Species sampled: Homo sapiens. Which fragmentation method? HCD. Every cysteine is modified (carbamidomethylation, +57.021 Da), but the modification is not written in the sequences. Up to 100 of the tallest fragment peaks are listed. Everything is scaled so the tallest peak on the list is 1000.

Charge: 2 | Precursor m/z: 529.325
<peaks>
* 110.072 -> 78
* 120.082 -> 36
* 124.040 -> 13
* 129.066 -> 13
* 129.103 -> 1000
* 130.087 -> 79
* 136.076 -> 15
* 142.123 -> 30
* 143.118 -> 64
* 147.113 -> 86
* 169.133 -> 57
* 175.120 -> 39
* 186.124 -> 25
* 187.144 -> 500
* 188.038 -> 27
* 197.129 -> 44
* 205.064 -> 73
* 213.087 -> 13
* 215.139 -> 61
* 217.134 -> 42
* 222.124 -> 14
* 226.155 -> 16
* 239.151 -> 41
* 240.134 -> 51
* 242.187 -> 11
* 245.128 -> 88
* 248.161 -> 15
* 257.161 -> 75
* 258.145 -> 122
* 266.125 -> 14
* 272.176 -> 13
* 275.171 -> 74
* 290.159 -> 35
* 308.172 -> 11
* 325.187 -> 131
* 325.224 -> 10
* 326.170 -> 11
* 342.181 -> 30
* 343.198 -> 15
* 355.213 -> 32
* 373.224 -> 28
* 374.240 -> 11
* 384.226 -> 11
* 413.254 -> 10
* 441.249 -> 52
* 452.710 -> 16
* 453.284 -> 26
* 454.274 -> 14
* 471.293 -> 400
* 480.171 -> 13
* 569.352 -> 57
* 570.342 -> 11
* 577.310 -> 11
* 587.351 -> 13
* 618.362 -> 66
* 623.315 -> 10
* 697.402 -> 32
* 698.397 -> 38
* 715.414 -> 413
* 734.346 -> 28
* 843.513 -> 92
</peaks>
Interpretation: TIKPFPVQK
Reliability: confident, 99%
Could also be: -
Chemical formula: C51H84N12O12 | Calculated mass: 1056.6332 Da | Share of listed intensity explained: 79% | Cleavages seen: 7 of 8 | Protein: Pantetheine hydrolase VNN2 (VNN2, O95498) | Location: 326-334 | Organism: Homo sapiens | Observed mass: 1056.635 Da
Explained peaks: 120.082 = F immonium, 129.103 = y1-H2O, 130.087 = y1-NH3, 147.113 = y1, 187.144 = a2, 197.129 = b2-H2O, 215.139 = b2, 217.134 = int. PF-CO, 226.155 = int. KP, 242.187 = int. IK, 245.128 = int. PF, 257.161 = y2-H2O, 258.145 = y2-NH3, 275.171 = y2, 325.187 = int. PVQ, 325.224 = b3-H2O, 342.181 = int. PFP, 373.224 = int. KPF, 374.240 = y3, 441.249 = int. PFPV, 453.284 = y4-H2O, 471.293 = y4, 587.351 = b5, 618.362 = y5, 715.414 = y6, 843.513 = y7